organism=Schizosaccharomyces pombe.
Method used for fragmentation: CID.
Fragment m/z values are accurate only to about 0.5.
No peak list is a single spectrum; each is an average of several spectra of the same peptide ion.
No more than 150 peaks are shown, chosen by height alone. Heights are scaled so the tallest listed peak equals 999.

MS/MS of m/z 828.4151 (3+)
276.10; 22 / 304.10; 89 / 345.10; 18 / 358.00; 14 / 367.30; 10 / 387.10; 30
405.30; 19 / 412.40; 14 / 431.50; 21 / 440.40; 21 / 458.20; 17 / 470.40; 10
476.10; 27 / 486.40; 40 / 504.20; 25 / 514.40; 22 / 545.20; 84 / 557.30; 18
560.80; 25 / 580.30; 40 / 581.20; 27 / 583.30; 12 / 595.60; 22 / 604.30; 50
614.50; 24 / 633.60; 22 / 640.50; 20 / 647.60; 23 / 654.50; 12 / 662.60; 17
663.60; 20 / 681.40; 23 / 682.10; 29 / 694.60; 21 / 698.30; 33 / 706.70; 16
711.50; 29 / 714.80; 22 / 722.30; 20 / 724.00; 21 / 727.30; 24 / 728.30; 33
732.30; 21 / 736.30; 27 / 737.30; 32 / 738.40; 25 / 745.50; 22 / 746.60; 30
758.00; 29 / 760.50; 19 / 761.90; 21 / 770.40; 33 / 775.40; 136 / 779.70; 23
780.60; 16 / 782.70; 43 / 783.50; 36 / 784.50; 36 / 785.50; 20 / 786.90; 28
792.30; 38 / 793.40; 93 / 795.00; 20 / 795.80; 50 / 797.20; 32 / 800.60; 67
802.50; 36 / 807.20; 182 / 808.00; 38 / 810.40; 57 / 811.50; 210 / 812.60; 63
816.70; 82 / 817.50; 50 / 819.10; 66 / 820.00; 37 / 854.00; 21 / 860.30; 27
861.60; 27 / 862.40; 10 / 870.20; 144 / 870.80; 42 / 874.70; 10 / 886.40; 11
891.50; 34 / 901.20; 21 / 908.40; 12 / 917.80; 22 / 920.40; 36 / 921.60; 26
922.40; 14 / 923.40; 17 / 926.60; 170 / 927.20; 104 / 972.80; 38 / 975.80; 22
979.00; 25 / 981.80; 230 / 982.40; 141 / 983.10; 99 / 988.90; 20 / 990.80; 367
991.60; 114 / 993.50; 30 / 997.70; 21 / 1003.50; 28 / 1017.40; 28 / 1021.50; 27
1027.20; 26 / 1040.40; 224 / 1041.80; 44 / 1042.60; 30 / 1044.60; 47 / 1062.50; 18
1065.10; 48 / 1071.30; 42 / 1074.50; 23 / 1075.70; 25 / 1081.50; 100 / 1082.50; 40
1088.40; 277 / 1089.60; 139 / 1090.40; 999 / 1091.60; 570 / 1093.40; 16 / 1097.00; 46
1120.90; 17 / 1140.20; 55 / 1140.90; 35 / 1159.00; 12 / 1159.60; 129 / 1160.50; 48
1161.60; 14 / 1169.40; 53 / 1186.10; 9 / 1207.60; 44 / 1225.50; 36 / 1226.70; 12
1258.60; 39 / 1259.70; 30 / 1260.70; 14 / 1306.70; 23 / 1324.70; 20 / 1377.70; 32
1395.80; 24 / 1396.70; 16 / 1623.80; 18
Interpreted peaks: 807.20: y6; 920.40: y7; 1088.40: y9; 545.20: y9++; 1159.60: y10; 1258.60: y11; 711.50: y12++; 761.90: y13++; 1623.80: y14; 870.20: y15++; 926.60: y16++; 990.80: y17++; 1040.40: y18++; 1090.40: y19++; 1140.20: y20++; 304.10: b3; 504.20: b5; 745.50: b7; 860.30: b8; 1225.50: b11; 1395.80: b13; 1081.50: y19-H2O++; 387.10: b4-H2O; 276.10: a3; 981.80: y17-H2O++ or y17-NH3++; 921.60: y7 isotope; 1089.60: y9 isotope; 1160.50: y10 isotope; 1226.70: b11 isotope; 1259.70: y11 isotope; 1396.70: b13 isotope
Hits:
1. M(ox)GVTVQLDTTYVAPALC(cam)SHLYK (confidence 0.99)
Chemical formula: C110H175N27O34S2 | Calculated monoisotopic mass: 2482.2236 Da | Intensity explained: 45% | Protein's organism: Schizosaccharomyces pombe | Order not shown by the fragments: M1-G2, P14-A15, C17-K22